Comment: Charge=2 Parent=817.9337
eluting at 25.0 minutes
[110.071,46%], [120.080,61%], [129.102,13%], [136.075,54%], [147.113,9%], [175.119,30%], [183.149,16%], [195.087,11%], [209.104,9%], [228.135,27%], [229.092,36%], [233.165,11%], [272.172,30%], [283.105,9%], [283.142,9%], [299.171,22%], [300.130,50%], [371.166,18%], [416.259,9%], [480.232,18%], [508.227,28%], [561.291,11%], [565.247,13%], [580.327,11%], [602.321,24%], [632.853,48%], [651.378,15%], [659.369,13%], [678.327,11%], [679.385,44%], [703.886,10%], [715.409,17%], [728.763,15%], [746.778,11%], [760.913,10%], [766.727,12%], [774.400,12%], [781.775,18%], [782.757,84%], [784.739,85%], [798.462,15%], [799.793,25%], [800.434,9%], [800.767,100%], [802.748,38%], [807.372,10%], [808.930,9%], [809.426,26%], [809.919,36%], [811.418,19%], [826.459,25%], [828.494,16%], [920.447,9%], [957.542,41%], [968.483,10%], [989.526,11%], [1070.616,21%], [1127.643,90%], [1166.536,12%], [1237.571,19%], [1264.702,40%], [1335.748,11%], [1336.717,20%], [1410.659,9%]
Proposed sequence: no reliable match

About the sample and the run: The proteins underwent trypsin digestion. The spectra come from Orbitrap Exploris 480, and fragmentation was by HCD.